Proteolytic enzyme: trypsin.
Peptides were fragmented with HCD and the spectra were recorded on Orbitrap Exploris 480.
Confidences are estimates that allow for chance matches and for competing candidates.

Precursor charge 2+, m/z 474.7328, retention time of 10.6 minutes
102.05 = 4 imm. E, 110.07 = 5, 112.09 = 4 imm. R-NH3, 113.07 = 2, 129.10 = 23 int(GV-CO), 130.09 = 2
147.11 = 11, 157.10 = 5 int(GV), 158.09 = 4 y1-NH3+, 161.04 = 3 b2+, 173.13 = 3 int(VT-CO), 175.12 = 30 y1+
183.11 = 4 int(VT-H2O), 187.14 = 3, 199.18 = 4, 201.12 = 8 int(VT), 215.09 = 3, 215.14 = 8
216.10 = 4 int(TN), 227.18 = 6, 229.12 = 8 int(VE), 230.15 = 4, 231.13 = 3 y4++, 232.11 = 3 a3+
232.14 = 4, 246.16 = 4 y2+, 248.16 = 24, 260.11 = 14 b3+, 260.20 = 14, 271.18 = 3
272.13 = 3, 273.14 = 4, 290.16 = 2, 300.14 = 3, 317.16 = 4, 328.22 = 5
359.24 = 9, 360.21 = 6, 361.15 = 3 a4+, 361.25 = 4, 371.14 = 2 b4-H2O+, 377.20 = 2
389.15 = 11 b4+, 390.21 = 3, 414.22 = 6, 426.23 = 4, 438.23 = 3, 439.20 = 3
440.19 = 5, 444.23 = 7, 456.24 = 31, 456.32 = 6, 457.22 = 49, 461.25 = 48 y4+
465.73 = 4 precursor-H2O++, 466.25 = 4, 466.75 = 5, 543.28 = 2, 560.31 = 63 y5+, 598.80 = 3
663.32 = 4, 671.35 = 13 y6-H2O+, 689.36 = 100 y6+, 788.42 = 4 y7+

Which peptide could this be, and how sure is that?
- CGVEVTNAR	secure, 99%

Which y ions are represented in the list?
y1, y2, y4, y5, y6 and y7.

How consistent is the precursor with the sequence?
The calculated m/z equals 474.7320; accordingly, the error equals +1.7 ppm.

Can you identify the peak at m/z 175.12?
The identity of the m/z 175.12 peak is y1+: the last residue (R), charge 1+.